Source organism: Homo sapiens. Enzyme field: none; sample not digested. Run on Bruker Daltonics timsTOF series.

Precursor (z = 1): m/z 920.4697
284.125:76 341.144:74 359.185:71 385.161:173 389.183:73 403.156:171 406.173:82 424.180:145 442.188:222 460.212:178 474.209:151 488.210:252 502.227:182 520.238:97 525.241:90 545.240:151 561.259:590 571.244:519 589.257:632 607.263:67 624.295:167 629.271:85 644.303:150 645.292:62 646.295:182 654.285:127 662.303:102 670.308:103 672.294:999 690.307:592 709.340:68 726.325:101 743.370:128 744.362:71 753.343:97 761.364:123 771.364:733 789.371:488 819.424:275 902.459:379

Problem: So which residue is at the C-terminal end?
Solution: Leucine or isoleucine, written L/I.

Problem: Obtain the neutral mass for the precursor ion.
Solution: In daltons, 919.462, from (m/z − 1.00728) × 1.

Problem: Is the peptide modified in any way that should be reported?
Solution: Negative.

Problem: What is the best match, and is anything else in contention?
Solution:
* TPADGFTVL (prob. 0.99)

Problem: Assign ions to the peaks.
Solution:
| m/z | ion |
|---|---|
| 284.125 | internal PAD |
| 341.144 | internal PADG |
| 385.161 | b4 |
| 424.180 | b5-H2O |
| 442.188 | b5 |
| 488.210 | internal PADGF |
| 561.259 | a6 |
| 571.244 | b6-H2O |
| 589.257 | b6 |
| 662.303 | a7 |
| 672.294 | b7-H2O |
| 690.307 | b7 |
| 771.364 | b8-H2O |
| 789.371 | b8 |
| 819.424 | y8 |
| 902.459 | p-H2O |

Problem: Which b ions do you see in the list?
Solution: b4, b5, b6, b7 and b8.

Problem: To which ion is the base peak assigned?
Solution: m/z 672.294 = b7-H2O; the first 7 residues (TPADGFT), charge 1+ after loss of water.

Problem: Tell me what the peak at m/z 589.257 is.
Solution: m/z 589.257: b6, the first 6 residues (TPADGF), charge 1+.